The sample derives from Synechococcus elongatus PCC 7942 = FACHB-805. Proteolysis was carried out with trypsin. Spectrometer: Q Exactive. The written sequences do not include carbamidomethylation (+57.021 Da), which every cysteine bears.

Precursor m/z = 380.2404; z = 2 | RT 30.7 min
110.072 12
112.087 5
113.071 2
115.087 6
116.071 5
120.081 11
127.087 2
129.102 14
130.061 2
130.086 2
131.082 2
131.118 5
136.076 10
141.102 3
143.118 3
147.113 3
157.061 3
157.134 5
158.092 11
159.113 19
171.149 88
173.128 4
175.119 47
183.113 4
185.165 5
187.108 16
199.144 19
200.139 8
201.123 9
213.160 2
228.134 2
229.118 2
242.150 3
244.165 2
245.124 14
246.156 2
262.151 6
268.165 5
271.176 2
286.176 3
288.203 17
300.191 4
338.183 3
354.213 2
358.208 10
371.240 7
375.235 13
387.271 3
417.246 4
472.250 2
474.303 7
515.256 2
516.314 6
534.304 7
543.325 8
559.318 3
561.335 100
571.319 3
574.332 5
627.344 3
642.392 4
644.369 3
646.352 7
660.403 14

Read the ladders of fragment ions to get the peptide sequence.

The precursor has m/z 380.2404 and charge 2+, which gives a neutral mass of 758.466 Da.

The y series is read from the C-terminus and starts from water plus a proton (19.018):
y1 175.119: +156.101 = R
y2 262.151: +87.032 = S
y3 375.235: +113.084 = L/I
y4 474.303: +99.068 = V
y5 561.335: +87.032 = S
y6 660.403: +99.068 = V
Remaining mass between the last y ion and MH+: 99.07 = V

b fragments, read from the N-terminus, starting with one proton (1.007):
b2 199.144: +198.137 = tentatively V + V
b3 286.176: +87.032 = S

The peptide assignment is VVSVLSR, for which the calculated mass is 758.465 Da. Caveat: nothing in these steps tells L from I.

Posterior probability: 99%
Fragment ions: 561.335 -> y5, 171.149 -> a2, 175.119 -> y1, 199.144 -> b2, 159.113 -> int VS-CO, 187.108 -> int VS, 660.403 -> y6, 245.124 -> y2-NH3, 375.235 -> y3, 158.092 -> y1-NH3, 358.208 -> y3-NH3, 201.123 -> int LS, 543.325 -> y5-H2O, 474.303 -> y4, 262.151 -> y2, 112.087 -> imm R-NH3, 185.165 -> int VL-CO, 268.165 -> b3-H2O, 300.191 -> int SVL, 183.113 -> int LS-H2O, 642.392 -> y6-H2O, 173.128 -> int LS-CO, 286.176 -> b3, 213.160 -> int VL